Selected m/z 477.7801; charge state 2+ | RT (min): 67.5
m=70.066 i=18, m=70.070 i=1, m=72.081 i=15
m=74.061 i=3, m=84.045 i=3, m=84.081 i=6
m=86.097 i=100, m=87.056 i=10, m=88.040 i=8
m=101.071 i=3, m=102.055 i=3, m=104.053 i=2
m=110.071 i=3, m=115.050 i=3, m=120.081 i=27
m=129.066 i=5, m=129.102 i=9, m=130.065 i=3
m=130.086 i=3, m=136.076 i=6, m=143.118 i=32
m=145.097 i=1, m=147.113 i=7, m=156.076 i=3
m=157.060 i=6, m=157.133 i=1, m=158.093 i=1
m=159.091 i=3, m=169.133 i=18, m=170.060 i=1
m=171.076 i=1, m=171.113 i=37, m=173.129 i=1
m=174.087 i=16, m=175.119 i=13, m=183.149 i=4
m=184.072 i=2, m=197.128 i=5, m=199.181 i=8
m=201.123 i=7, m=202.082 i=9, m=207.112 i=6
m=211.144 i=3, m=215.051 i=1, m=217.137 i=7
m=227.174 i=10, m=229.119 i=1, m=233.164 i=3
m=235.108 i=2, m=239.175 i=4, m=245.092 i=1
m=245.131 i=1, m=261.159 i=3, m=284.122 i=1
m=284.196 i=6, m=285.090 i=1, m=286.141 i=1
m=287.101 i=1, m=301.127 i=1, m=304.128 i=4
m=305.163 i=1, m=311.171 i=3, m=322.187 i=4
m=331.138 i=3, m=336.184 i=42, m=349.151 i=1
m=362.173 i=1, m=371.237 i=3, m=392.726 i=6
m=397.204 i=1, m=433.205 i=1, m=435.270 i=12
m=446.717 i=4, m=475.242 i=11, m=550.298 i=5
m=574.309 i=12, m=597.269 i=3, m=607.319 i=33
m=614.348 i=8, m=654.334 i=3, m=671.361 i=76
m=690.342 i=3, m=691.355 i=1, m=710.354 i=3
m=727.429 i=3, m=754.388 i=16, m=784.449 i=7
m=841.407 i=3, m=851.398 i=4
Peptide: GILPVNWR
Reliability: 99%
Next best: nothing close
Molecular formula: C45H71N13O10
Precursor error: +1.0 ppm
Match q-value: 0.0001
Labelled peaks: [(175.119, "y1+"), (475.242, "y3+"), (574.309, "y4+"), (671.361, "y5+"), (336.184, "y5++"), (784.449, "y6+"), (392.726, "y6++"), (171.113, "b2+"), (284.196, "b3+"), (158.093, "y1-NH3+"), (654.334, "y5-NH3+"), (143.118, "a2+"), (169.133, "internal PV-CO"), (183.149, "internal LP-CO"), (197.128, "internal PV"), (199.181, "internal IL-CO"), (211.144, "internal LP"), (227.174, "internal IL"), (301.127, "internal NW"), (311.171, "internal PVN"), (70.066, "imm. P"), (72.081, "imm. V"), (86.097, "imm. L/I"), (87.056, "imm. N"), (159.091, "imm. W")]
Likely interfering peptide: NSFGDLFR (2+), giving b2+ 202.082, y2+ 322.187, b3+ 349.151, y3+ 435.270, y4+ 550.298, y5+ 607.319, y6+ 754.388

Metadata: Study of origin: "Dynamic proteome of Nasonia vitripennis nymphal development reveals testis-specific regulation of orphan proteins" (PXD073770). The sample comes from Nasonia vitripennis. Peptides were generated by digestion with trypsin. Acquired on Q Exactive HF.